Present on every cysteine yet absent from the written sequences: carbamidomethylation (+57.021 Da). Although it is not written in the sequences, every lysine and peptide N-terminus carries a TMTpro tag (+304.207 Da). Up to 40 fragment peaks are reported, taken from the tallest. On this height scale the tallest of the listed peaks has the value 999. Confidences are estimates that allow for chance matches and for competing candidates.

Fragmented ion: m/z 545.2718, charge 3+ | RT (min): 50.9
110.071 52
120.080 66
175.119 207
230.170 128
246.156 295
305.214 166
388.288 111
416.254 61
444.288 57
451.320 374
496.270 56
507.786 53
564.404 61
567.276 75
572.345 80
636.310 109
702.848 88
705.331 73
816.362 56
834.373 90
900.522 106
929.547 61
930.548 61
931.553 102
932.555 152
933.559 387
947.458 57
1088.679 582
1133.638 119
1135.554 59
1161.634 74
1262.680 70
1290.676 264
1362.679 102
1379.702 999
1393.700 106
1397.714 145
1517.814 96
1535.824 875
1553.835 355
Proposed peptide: RQLES(ph)GGFEAR (high)
Modified residues: phosphorylation on S5 | Monoisotopic mass: 1632.7946 Da | Intensity explained: 24% | Neutral mass: 1632.794 Da | Stretches of unproven order: R1-E4, G6-E9
Ions assigned: 246.156 is y2; 1290.676 is b9-H3PO4; 175.119 is y1; 305.214 is whole tag; 636.310 is y6; 900.522 is b5-H3PO4; 834.373 is y8-H3PO4; 572.345 is b2-NH3; 1161.634 is b8-H3PO4; 705.331 is y7-H3PO4; 120.080 is Imm-F; 416.254 is b4++; 947.458 is y9-H3PO4; 507.786 is b7-H3PO4++

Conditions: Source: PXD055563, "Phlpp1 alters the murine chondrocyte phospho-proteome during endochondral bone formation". Source organism: Mus musculus. The peptides come from proteins digested with trypsin. The spectra were recorded on Orbitrap Fusion Lumos.